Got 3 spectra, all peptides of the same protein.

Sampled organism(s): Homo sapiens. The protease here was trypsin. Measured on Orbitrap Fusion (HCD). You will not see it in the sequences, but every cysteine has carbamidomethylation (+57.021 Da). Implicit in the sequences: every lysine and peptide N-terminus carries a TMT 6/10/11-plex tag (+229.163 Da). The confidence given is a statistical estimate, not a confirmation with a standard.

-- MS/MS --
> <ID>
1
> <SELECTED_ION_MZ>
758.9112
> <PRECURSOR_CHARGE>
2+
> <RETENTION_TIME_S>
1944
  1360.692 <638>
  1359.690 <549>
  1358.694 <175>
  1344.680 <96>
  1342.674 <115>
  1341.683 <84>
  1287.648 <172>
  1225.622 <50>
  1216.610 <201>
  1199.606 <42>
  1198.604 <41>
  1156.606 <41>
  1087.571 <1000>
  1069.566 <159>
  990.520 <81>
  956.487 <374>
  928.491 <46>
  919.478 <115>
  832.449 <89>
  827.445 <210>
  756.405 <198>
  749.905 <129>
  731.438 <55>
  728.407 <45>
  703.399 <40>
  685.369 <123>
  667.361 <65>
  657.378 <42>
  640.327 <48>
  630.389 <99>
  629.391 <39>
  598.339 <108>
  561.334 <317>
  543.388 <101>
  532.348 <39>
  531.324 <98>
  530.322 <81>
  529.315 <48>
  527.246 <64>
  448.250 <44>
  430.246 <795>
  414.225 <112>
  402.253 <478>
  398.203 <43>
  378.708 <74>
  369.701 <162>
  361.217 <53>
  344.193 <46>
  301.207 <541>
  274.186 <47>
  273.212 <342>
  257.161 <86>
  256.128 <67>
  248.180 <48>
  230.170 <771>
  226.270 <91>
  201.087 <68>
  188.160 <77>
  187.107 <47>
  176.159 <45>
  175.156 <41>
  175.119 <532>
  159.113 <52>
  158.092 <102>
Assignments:
  1087.571 y11
  430.246 b2
  230.170 cleaved tag
  301.207 b1
  175.119 y1
  402.253 a2
  956.487 b8
  273.212 a1
  561.334 y5
  827.445 b7
  1216.610 y12
  756.405 b6
  1069.566 b9
  749.905 parent-H2O²⁺
  685.369 b5
  919.478 y9
  598.339 b4
  158.092 y1-NH3
  832.449 y8
  257.161 y2-NH3
  990.520 y10
  201.087 AE internal
  256.128 PAS internal
  667.361 b5-H2O
  527.246 PASAAE internal
  361.217 y3
  159.113 SV-CO internal
  1225.622 b11-H2O
  274.186 y2
  187.107 SV internal
  928.491 a8
  344.193 y3-NH3
  728.407 a6
  448.250 y4
  398.203 PASAA internal
  657.378 a5
  1199.606 y12-H2O+i
  1198.604 y12-H2O
  1156.606 b10
Candidate: AEPASAAELSSVR
Confidence: 99%
Other contenders: -

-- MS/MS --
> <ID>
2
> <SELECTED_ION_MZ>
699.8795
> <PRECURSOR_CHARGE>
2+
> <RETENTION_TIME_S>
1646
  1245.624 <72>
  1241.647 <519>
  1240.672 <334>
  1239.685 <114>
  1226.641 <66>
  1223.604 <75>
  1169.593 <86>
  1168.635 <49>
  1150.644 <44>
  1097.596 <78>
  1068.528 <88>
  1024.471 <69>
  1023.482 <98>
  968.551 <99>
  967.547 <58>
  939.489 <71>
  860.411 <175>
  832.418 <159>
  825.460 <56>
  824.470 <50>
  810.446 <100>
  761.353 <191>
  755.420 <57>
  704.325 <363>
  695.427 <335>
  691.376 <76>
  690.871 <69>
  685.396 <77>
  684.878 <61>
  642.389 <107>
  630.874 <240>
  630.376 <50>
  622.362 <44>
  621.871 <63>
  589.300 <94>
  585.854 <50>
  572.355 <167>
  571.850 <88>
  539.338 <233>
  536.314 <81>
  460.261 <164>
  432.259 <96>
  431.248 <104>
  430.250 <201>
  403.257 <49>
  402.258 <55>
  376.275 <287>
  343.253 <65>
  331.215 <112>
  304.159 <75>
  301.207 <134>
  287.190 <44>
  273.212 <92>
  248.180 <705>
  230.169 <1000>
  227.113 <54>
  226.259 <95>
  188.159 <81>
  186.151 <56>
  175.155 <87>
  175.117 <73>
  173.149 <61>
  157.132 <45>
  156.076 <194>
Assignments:
  230.169 cleaved tag
  704.325 b4
  695.427 y4
  376.275 y1
  539.338 y2
  761.353 b5
  860.411 b6
  460.261 b2
  832.418 a6
  331.215 b1
  810.446 y5
  1023.482 b7
  432.259 a2
  589.300 b3
  1068.528 y7
  691.376 parent-NH3²⁺
  939.489 y6
  690.871 parent-H2O²⁺
Candidate: TEEDGVYK
Confidence: 99%
Other contenders: -

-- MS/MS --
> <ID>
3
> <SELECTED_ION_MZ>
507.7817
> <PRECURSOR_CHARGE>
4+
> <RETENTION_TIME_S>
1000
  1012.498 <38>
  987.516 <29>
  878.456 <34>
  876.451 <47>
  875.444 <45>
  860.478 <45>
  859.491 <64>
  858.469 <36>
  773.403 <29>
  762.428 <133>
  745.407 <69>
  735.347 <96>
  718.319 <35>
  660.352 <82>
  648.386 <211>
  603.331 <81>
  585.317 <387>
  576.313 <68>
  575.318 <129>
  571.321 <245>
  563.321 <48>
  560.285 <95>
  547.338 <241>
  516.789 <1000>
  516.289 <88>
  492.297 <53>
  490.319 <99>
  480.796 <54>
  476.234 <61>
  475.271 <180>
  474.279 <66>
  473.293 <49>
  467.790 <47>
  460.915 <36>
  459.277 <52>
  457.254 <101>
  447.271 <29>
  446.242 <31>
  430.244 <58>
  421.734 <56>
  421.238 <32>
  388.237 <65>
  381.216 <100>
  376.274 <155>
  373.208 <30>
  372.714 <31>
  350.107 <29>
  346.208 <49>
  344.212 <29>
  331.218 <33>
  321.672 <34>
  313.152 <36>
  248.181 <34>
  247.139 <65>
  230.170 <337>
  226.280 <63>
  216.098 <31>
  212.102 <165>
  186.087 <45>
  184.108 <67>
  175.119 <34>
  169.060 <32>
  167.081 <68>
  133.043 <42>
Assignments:
  516.789 b5²⁺
  585.317 b6²⁺
  230.170 cleaved tag
  547.338 y3
  648.386 y4
  212.102 PN internal
  376.274 y1
  762.428 y5
  490.319 y2
  560.285 b3
  745.407 y5-NH3
  576.313 b6-H2O²⁺
  184.108 PN-CO internal
  430.244 y6²⁺
  421.734 y6-NH3²⁺
  459.277 b4²⁺
  473.293 y2-NH3
  313.152 PNT internal
  460.915 b8³⁺
  421.238 y6-H2O²⁺
  216.098 NT internal
  372.714 y5-H2O²⁺
  373.208 y5-NH3²⁺
  344.212 b1
Candidate: NTDKDHPNTGNK
Confidence: 99%
Other contenders: -

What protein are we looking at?
Zinc finger protein 292 (ZNF292, O60281).